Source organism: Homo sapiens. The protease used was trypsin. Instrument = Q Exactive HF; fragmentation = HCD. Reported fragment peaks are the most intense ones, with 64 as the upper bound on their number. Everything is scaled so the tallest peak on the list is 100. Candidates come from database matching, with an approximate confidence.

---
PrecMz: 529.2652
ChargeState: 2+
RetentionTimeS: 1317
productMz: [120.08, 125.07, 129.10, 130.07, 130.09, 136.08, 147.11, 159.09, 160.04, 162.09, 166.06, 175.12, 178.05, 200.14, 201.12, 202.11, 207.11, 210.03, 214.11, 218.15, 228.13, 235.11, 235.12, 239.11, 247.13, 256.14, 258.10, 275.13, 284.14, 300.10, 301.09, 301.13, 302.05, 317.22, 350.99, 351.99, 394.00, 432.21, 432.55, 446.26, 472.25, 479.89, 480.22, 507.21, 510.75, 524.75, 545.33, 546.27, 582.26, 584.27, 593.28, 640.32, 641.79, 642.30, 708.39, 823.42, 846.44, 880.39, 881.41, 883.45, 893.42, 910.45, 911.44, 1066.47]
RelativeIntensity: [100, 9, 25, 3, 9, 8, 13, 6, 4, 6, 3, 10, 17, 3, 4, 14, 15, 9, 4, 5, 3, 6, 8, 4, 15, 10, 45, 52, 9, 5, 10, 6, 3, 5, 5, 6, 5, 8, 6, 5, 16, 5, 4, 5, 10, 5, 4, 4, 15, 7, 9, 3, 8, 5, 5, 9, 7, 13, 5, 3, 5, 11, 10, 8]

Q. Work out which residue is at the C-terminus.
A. K (lysine).

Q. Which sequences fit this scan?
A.
* FSDYVEVAK, 0.99

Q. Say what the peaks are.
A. immonium F at 120.08; y1-H2O at 129.10; y1-NH3 at 130.09; immonium Y at 136.08; y1 at 147.11; y2-H2O at 200.14; y2-NH3 at 201.12; a2 at 207.11; y2 at 218.15; b2 at 235.11; y3 at 317.22; y4 at 446.26; internal DYVE at 507.21; y5 at 545.33; y6 at 708.39; y7 at 823.42; y8-NH3 at 893.42; y8 at 910.45

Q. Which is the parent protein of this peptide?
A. Phosphatase and actin regulator 3 (PHACTR3, Q96KR7), residues 501 to 509.

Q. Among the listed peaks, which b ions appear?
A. b2.